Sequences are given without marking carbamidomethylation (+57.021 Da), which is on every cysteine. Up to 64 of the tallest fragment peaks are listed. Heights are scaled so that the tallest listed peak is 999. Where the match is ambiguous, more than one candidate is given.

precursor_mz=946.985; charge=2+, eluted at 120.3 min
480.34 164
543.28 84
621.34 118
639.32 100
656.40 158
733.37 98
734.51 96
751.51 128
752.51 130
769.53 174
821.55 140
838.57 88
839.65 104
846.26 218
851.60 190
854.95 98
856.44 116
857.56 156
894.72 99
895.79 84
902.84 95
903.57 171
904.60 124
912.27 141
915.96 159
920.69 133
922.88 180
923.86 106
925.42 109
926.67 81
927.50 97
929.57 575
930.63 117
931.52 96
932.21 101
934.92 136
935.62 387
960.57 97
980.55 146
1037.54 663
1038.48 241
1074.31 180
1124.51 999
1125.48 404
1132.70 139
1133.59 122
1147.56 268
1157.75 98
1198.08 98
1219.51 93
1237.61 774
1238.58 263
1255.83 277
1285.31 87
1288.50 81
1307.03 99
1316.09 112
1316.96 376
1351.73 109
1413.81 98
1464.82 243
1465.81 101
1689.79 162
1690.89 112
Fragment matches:
| m/z | ion |
|---|---|
| 480.34 | y4 |
| 980.55 | y8 |
| 1037.54 | y9 |
| 1124.51 | y10 |
| 1237.61 | y11 |
| 1464.82 | y13 |
| 1690.89 | y15 |
| 846.26 | y15++ |
| 543.28 | b5 |
| 656.40 | b6 |
| 769.53 | b7 |
| 856.44 | b8 |
| 1157.75 | b11 |
| 1413.81 | b13 |
| 1689.79 | b15 |
| 751.51 | b7-H2O |
| 752.51 | b7-NH3 |
| 838.57 | b8-H2O |
| 1038.48 | y9 iso1 |
| 1125.48 | y10 iso1 |
| 1238.58 | y11 iso1 |
| 1465.81 | y13 iso1 |
Peptide: TTLLNILSGEDQQFEGK (99%)
PTMs: none
Formula: C82H133N21O30
Calculated monoisotopic mass: 1891.9527 Da
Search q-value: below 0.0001
From protein: ABC transporter, ATP-binding protein (NWMN_0688, A0A0H3K7H8)
Taxon: Staphylococcus aureus
Precursor neutral mass: 1891.955 Da

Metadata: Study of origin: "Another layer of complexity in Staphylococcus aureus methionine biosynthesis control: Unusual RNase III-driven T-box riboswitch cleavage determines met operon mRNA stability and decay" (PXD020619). Sample origin: Staphylococcus aureus subsp. aureus str. Newman. Sample conditions: strain: Newman; material: cells; medium: chemically defined medium without methionine; treatment: methionine addition after methionine deprivation; dose: 10 mM methionine; time: 60 min after methionine addition; method: Orbitrap Elite, label-free. Digestion: trypsin. Fragmentation mode: CID. Fragment tolerance: 0.5 m/z.